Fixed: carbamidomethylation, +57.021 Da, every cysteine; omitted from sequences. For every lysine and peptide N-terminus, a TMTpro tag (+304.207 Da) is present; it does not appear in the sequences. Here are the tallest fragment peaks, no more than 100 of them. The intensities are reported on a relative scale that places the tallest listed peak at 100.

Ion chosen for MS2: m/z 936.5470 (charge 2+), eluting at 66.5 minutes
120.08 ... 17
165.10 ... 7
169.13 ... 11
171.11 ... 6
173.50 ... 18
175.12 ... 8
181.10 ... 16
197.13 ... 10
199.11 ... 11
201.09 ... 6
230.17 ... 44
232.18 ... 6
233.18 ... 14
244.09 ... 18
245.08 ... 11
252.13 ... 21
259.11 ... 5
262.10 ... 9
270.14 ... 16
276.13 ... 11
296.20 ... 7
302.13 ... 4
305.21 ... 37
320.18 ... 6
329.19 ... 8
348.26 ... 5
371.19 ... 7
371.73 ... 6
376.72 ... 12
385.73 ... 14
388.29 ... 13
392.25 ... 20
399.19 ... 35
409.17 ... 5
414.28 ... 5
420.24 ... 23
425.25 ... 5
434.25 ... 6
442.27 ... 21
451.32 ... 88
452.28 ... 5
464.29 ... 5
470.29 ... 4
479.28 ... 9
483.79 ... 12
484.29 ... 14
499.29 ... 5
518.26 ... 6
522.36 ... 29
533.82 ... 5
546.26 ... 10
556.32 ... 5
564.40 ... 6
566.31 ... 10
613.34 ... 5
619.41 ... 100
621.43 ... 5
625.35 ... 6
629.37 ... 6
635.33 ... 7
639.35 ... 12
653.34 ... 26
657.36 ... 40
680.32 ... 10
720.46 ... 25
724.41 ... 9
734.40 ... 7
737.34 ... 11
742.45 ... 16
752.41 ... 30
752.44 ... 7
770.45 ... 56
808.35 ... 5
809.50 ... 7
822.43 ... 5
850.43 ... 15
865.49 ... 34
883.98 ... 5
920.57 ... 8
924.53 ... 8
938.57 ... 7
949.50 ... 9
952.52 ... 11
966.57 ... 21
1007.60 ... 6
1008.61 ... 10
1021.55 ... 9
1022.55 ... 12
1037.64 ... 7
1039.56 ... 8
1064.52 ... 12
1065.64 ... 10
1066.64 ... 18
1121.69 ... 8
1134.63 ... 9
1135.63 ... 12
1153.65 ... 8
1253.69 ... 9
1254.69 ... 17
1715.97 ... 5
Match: SSSSVLSSLTPAK
Est. probability: 99%
Modifications: only the fixed ones; Chemical formula: C69[13C]14H144N16[15N]4O27; Cleavages seen: 12 of 12; From protein: Metastasis-associated protein MTA1 (Mta1, Q62599); Residues: 555-567; Organism: Rattus norvegicus; Observed mass: 1871.079 Da
Peak annotations: 619.41 = y3 | 451.32 = y1 | 305.21 = intact tag | 865.49 = b6 | 752.41 = b5 | 522.36 = y2 | 653.34 = b4 | 720.46 = y4 | 252.13 = internal-TPA-H2O | 392.25 = b1 | 244.09 = internal-SSS-H2O | 270.14 = internal-TPA | 1135.63 = b9-H2O 13C | 952.52 = b7 | 566.31 = b3 | 724.41 = a5 | 479.28 = b2 | 262.10 = internal-SSS | 1134.63 = b9-H2O | 1253.69 = b10 | 1021.55 = b8-H2O | 924.53 = a7 | 920.57 = y6 | 1039.56 = b8 | 734.40 = b5-H2O | 635.33 = b4-H2O | 1007.60 = y7 | 625.35 = a4

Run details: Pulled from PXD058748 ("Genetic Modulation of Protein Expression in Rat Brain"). Organism(s): Rattus norvegicus. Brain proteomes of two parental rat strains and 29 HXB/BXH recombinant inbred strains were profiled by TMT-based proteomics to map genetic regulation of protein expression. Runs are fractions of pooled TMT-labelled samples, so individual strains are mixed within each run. Sample conditions: material: whole brain. The sample was digested using trypsin. MS2 spectra: HCD, acquired on Orbitrap Fusion.